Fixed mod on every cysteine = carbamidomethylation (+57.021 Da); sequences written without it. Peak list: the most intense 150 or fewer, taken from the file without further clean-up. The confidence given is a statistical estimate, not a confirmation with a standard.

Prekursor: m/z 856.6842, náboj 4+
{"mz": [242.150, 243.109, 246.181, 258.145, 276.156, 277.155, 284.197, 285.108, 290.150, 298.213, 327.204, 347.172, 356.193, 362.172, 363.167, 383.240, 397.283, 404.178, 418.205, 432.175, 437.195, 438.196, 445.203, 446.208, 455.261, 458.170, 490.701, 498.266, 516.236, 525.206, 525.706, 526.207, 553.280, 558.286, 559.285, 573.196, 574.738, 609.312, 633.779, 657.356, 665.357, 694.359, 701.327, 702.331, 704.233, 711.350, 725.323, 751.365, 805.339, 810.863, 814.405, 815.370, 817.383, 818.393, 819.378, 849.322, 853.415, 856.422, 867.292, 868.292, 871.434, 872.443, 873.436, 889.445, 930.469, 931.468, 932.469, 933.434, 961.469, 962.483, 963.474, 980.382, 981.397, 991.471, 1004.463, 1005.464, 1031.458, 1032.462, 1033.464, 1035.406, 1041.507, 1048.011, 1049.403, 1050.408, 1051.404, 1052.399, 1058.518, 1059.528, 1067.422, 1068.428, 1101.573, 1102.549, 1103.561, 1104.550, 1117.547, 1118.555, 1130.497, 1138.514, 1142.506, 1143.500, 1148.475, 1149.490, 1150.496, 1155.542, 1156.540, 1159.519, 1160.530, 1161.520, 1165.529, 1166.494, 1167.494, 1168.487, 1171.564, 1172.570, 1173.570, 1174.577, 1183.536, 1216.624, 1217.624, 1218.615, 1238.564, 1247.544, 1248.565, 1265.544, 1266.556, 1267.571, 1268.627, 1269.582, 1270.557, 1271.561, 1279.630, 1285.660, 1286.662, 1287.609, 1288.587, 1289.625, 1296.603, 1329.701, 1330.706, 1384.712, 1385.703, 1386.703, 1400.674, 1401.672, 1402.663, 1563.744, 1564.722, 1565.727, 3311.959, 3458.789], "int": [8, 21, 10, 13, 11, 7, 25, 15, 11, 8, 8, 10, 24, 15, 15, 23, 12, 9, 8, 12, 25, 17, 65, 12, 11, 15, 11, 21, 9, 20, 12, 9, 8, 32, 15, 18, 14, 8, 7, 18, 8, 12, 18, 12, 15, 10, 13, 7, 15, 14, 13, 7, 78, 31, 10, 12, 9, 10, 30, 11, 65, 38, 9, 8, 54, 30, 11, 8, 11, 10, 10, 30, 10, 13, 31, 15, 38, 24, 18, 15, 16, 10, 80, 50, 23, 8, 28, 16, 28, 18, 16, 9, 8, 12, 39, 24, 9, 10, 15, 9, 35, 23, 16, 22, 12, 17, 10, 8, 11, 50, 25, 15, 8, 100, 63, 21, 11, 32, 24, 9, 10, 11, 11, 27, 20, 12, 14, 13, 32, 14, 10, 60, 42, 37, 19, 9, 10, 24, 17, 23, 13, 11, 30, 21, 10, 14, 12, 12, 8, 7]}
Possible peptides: {"DLGEENFKALVLIAFAQ(+0.98)YLQQCPFEDHVK": "less likely", "DLGEENFKALVLIAFAQYLQQCPFEDHVK with an M+1 precursor": "less likely", "DLGEENFKALVLIAFAQYLQ(+0.98)QCPFEDHVK": "less likely"}
Protein match: Albumin (ALB, P02768) | Residues: 37-65 | Observed mass: 3422.708 Da
Peak assignments, assuming the first: 246.181 y2, 258.145 a3, 284.197 internal-ALV, 290.150 internal-AFA, 298.213 internal-LIA, 383.240 y3, 397.283 internal-ALVL, 498.266 y4, 516.236 y8^2, 609.312 y5-H2O, 665.357 b12^2, 725.323 internal-PFEDHV, 805.339 b7, 853.415 y7-H2O, 871.434 y7, 872.443 y7+i, 933.434 b8, 991.471 y16^2, 1004.463 b9, 1005.464 b9+i, 1031.458 y8, 1032.462 y8+i, 1033.464 y8+2i, 1048.011 y17^2, 1104.550 y18^2, 1117.547 b10, 1118.555 b10+i, 1142.506 y9-NH3, 1143.500 y9-NH3+i, 1159.519 y9, 1160.530 y9+i, 1216.624 b11, 1217.624 b11+i, 1268.627 b22-NH3^2, 1269.582 y10-H2O, 1270.557 y10-NH3, 1271.561 y10-NH3+i, 1329.701 b12, 1330.706 b12+i, 1400.674 y11, 1401.672 y11+i, 1402.663 y11+2i, 1563.744 y12

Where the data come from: Sample origin: Homo sapiens. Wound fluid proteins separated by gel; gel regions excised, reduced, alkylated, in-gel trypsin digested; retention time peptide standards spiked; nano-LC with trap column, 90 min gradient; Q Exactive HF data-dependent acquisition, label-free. The sample: material: wound fluid; clinical group: fingertip amputation wound; treatment: silicone finger cap. Proteolysis: trypsin. Acquisition instrument: Q Exactive HF.